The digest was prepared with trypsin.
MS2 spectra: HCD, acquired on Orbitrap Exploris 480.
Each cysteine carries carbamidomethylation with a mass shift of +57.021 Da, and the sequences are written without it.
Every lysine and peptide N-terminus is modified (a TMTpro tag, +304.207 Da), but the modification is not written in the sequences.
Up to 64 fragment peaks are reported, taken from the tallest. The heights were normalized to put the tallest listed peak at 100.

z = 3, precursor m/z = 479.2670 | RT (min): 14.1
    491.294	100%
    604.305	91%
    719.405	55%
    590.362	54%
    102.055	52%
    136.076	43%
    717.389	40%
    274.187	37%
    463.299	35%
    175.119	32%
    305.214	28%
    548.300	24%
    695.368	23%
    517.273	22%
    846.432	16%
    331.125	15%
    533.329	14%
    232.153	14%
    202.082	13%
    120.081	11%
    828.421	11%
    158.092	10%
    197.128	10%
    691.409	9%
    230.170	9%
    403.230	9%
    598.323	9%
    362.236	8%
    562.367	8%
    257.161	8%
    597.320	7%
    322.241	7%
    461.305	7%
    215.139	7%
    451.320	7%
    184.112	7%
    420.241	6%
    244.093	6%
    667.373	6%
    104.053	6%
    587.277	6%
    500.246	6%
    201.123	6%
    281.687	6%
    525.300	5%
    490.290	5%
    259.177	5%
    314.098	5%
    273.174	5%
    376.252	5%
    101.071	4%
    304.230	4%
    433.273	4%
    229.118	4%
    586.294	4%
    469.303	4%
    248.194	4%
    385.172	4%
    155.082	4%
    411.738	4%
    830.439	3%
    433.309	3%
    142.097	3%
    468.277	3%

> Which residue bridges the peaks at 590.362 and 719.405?
Gap 129.043: glutamate (E), residue mass 129.043.

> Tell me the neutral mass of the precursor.
1434.779 Da, i.e. (m/z − 1.00728) × 3.

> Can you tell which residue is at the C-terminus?
It is arginine (R).

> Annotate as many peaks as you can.
E immonium at 102.055; y1-NH3 at 158.092; y1 at 175.119; IS internal at 201.123; SN internal at 202.082; VE internal at 229.118; NE internal at 244.093; y2-NH3 at 257.161; y2 at 274.187; whole tag at 305.214; SNE internal at 331.125; y3 at 403.230; a1 at 463.299; b1 at 491.294; y4-NH3 at 500.246; y4 at 517.273; a2 at 562.367; y5-H2O at 586.294; y5-NH3 at 587.277; b2 at 590.362; y5 at 604.305; a3 at 691.409; y6 at 717.389; b3 at 719.405; y7-H2O at 828.421; y7 at 846.432

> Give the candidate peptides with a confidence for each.
WVEISNEVR [near certain]

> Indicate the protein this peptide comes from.
Nucleolar transcription factor 1 (Ubtf, P25976), residues 72 to 80.

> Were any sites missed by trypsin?
None present.